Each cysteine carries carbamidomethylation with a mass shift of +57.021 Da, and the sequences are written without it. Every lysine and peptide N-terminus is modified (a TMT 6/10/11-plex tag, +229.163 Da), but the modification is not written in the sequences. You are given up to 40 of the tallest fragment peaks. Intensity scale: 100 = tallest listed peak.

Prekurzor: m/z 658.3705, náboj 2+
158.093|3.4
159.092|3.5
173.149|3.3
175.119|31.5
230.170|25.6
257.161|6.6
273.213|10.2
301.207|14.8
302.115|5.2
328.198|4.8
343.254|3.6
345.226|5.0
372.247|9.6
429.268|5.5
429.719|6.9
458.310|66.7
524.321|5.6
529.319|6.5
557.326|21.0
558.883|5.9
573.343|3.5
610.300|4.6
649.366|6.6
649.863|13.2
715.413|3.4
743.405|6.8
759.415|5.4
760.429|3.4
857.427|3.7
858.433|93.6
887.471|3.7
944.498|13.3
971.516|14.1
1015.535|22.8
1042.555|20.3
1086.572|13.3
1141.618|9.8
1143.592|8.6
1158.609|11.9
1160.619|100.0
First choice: AAGQWDIAVR
Confidence: 0.99
Modifications: only the fixed ones
Molecular formula: C56[13C]4H95N16[15N]O16
Calculated mass: 1314.7247 Da
Precursor mass error: +1.3 ppm
Measured neutral mass: 1314.726 Da
Fragment matches: y1 175.119; y3 345.226; y4 458.310; y6 759.415; y7 887.471; y8 944.498; y9 1015.535; b1 301.207; b2 372.247; b3 429.268; b4 557.326; b5 743.405; b6 858.433; b7 971.516; b8 1042.555; b9 1141.618; y1-NH3 158.093; y2-NH3 257.161; y3-NH3 328.198; a1 273.213; a5 715.413; precursor-H2O²⁺ 649.366; precursor-NH3²⁺ 649.863; WD internal 302.115; immonium W 159.092; cleaved tag 230.170

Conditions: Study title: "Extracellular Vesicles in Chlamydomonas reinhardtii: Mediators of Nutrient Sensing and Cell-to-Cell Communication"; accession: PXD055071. This one is from Chlamydomonas reinhardtii. Experimental condition: material: extracellular vesicles from culture medium. Protease: trypsin. Peptides were fragmented with HCD and the spectra were recorded on Orbitrap Fusion.